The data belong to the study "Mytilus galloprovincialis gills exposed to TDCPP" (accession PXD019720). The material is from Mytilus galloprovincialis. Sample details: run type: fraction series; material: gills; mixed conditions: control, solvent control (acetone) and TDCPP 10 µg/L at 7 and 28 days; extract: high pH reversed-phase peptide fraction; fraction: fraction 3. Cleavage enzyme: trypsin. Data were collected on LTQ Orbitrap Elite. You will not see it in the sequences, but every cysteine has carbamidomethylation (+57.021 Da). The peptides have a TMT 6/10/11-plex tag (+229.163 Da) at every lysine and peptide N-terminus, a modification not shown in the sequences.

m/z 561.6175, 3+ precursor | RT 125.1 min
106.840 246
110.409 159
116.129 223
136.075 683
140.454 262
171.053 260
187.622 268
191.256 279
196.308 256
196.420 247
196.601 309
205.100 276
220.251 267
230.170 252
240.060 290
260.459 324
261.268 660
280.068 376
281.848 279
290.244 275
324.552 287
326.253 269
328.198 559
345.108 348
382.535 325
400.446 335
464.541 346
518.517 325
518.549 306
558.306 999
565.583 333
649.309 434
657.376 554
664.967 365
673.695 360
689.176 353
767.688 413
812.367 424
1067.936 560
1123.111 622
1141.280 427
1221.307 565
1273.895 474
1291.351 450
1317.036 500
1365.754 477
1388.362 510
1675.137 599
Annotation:
y5+: 649.309
y6+: 812.367
b3+: 558.306
b4+: 657.376
Y immonium: 136.075
whole tag: 230.170
What it could be:
1. NVDVVDYVCQSR (good, 90%)
Modified residues: only the fixed ones; Chemical formula: C68[13C]4H116N19[15N]O24S; Calculated mass: 1681.8297 Da; Precursor error: +0.6 ppm; Matched intensity: 18%; Cleavages seen: 4 of 11; Protein match: Tyrosine-protein kinase (MGAL_10B061518, A0A8B6GTZ4); Protein's organism: Mytilus galloprovincialis; Order not shown by the fragments: N1-D3, V5-D6, V8-R12